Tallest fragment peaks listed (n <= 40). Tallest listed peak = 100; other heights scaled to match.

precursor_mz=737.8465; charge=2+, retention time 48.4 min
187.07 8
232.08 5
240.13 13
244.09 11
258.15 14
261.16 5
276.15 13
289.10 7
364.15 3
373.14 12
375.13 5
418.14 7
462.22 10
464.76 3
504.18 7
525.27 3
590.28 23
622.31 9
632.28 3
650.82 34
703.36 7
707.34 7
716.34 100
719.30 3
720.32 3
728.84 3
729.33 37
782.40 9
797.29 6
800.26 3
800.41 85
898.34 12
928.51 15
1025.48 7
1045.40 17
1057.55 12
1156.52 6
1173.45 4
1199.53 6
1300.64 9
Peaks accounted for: y2+ (276.15), y4+ (462.22), y6+ (590.28), y7+ (703.36), y8+ (800.41), y9+ (928.51), y9++ (464.76), y10+ (1057.55), y12++ (622.31), y13+ (1300.64), y13++ (650.82), b2+ (232.08), b3+ (289.10), b4+ (418.14), b12+ (1199.53), y2-H2O+ (258.15), y8-H2O+ (782.40), p-H2O++ (728.84), p-NH3++ (729.33), internal-GE (187.07), internal-GGE (244.09), internal-GGEE (373.14), internal-PIGAGE (525.27)
Ranked matches:
#1 [+43.0058]-MGGEEKPIGAGEEK, almost certain, 99%
Monoisotopic mass: 1473.6770 Da | Share of listed intensity explained: 63% | Source protein: Threonine--tRNA ligase 1, cytoplasmic (TARS1, P26639) | Position in protein: 13-26 | Species: Homo sapiens | Residues whose order the peaks leave open: G9-A10, G11-E12, E13-K14

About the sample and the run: The biological source of the sample is Homo sapiens. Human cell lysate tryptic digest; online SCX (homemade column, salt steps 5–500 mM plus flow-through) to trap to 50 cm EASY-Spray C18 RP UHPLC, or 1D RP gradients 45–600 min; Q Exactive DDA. Conditions of this sample: run type: fraction series; material: cell lysate tryptic digest; method: 2D SCX-RP UHPLC-MS/MS, long gradients; fraction: SCX 10 mM salt step. Proteolytic enzyme: trypsin. How were the ions fragmented? By HCD.